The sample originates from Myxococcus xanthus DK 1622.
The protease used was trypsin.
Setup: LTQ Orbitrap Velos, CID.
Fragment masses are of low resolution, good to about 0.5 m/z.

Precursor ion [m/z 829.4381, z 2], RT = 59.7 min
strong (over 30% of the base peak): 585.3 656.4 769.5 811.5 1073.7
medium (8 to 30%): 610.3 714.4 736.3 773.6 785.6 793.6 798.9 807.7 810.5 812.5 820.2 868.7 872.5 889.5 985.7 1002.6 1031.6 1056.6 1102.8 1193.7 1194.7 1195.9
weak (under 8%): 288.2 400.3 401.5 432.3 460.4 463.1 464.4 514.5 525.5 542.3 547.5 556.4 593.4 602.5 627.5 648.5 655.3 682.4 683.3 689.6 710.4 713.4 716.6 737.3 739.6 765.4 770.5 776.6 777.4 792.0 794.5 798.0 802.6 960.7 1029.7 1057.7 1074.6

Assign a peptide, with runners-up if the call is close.
AIENQAYVLAPAQGGR
Confidence: confident

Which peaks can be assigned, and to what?
b5+ = 556.4, y6+ = 585.3, b6-NH3+ = 610.3, y7+ = 656.4, y8+ = 769.5, y8+ isotope = 770.5, y9+ = 868.7, b8-NH3+ = 872.5, b8+ = 889.5, b9+ = 1002.6, y10+ = 1031.6, b10-NH3+ = 1056.6, b10-NH3+ isotope = 1057.7, b10+ = 1073.7, b10+ isotope = 1074.6, y11+ = 1102.8

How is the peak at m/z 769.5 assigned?
m/z 769.5 = y8+; the last 8 residues (LAPAQGGR), charge 1+.

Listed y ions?
y6, y7, y8, y9, y10 and y11.

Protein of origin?
Hydrolase, carbon-nitrogen family (MXAN_2064, Q1DAN0), residues 196 to 211.

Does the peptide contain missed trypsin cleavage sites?
None.